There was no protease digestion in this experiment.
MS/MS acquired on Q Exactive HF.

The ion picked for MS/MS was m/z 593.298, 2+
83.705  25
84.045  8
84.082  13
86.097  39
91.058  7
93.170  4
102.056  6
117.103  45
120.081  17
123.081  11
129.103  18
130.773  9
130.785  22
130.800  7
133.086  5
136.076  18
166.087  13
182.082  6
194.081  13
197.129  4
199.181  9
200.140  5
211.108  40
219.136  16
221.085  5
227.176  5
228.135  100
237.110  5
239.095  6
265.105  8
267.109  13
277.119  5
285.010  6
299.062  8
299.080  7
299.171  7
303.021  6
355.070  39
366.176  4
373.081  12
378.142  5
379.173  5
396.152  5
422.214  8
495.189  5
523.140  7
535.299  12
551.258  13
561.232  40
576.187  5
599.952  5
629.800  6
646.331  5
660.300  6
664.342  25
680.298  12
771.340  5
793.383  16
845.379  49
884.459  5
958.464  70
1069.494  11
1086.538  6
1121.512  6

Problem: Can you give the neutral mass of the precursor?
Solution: 1184.581 Da, from (m/z − 1.00728) × 2.

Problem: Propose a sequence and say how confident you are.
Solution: VQIGQVHEEF
Conf.: 99%

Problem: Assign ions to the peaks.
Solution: 84.045: Imm-E-H2O; 86.097: Imm-L/I; 102.056: Imm-E; 120.081: Imm-F; 166.087: y1; 200.140: a2; 211.108: b2-NH3; 228.135: b2; 267.109: HE internal; 277.119: y2-H2O; 299.171: QIG internal; 366.176: VHE internal; 378.142: HEE-H2O internal; 396.152: HEE internal; 422.214: GQVH internal; 561.232: y4; 660.300: y5; 771.340: y6-NH3; 845.379: y7; 958.464: y8; 1069.494: y9-NH3